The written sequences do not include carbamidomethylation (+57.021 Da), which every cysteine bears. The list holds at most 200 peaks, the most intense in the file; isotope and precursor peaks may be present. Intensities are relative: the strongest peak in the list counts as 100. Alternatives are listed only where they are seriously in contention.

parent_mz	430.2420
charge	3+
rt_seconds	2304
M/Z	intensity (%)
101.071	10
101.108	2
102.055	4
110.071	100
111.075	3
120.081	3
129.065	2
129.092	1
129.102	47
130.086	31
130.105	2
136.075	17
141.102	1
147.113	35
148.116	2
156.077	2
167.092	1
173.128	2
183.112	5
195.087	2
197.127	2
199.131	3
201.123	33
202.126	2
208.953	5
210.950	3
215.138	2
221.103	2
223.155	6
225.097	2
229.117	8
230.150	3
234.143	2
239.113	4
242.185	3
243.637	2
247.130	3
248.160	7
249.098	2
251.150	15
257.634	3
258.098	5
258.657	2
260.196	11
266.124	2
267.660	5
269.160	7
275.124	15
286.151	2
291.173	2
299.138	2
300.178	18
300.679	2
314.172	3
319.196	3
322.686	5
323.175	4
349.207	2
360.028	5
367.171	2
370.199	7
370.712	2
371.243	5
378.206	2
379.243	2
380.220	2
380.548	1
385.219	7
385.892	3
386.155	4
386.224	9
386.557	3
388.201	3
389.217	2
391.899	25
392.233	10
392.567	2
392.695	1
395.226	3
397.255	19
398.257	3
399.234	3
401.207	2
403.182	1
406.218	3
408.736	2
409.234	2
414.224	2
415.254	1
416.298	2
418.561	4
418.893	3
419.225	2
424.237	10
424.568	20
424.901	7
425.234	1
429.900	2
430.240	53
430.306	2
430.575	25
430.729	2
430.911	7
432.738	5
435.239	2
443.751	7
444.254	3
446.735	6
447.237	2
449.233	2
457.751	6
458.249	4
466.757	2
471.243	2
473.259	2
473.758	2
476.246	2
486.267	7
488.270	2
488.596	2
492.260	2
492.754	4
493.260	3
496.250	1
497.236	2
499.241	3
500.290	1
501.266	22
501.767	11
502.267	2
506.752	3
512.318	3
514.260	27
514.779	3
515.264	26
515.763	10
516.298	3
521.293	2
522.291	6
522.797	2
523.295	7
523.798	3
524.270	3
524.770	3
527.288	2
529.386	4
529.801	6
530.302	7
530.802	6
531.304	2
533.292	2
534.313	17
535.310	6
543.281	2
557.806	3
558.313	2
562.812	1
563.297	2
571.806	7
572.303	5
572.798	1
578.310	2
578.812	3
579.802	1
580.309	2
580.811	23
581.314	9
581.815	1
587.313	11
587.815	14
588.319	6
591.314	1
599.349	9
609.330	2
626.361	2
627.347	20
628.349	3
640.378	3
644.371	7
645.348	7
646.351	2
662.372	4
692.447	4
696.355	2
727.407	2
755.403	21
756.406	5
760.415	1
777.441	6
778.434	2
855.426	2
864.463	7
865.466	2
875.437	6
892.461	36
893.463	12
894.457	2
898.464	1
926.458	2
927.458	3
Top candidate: DLREIQHHLK
Confidence in the match: 99%
Modified residues: none
Molecular formula: C56H93N19O16
Error: -0.5 ppm
Explained intensity: 61%
Protein: Endophilin-A1 (SH3GL2, Q99962)
Taxon: Homo sapiens
Fragment annotation: 101.071 immonium Q | 101.108 immonium K | 102.055 immonium E | 110.071 immonium H | 111.075 immonium H 13C | 129.102 y1-18 | 130.086 y1-17 | 130.105 y1-18 13C | 147.113 y1 | 148.116 y1 13C | 199.131 y3^2 | 201.123 a2 | 202.126 a2 13C | 223.155 internal HL-28 | 229.117 b2 | 242.185 y2-18 | 247.130 internal HH-28 | 251.150 internal HL | 257.634 b4^2 | 260.196 y2 | 266.124 internal QH | 267.660 y4^2 | 275.124 internal HH | 286.151 internal RE | 323.175 y5-17^2 | 378.206 b6^2 | 379.243 y3-18 | 385.219 b3 | 391.899 y9^3 | 392.233 y9^3 13C | 392.567 y9^3 13C2 | 397.255 y3 | 398.257 y3 13C | 399.234 internal LRE | 403.182 internal QHH | 424.237 parent-18^3 | 424.568 parent-17^3 | 424.901 parent-17^3 13C | 425.234 parent-17^3 13C2 | 430.240 parent^3 | 430.575 parent^3 13C | 430.911 parent^3 13C2 | 443.751 y7-18^2 | 444.254 y7-18^2 13C | 446.735 b7^2 | 447.237 b7^2 13C | 486.267 a4 | 496.250 b4-18 | 497.236 b4-17 | 506.752 b8-17^2 | 512.318 internal LREI | 514.260 b4 | 522.291 y8-17^2 | 522.797 y8-17^2 13C | 534.313 y4 | 563.297 b9-17^2 | 571.806 b9^2 | 572.303 b9^2 13C | 599.349 a5 | 609.330 b5-18 | 627.347 b5 | 628.349 b5 13C | 645.348 y5-17 | 646.351 y5-17 13C | 662.372 y5 | 727.407 a6 | 755.403 b6 | 756.406 b6 13C | 864.463 a7 | 865.466 a7 13C | 875.437 b7-17 | 892.461 b7 | 893.463 b7 13C

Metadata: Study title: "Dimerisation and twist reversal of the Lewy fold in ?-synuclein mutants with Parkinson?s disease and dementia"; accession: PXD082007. The specimen is from Homo sapiens. Sample details: material: brain; extract: sarkosyl-insoluble fraction; clinical group: Parkinson's disease; method: label-free LC-MS/MS, Q Exactive Plus. The proteins had been digested by trypsin. Fragmentation by HCD.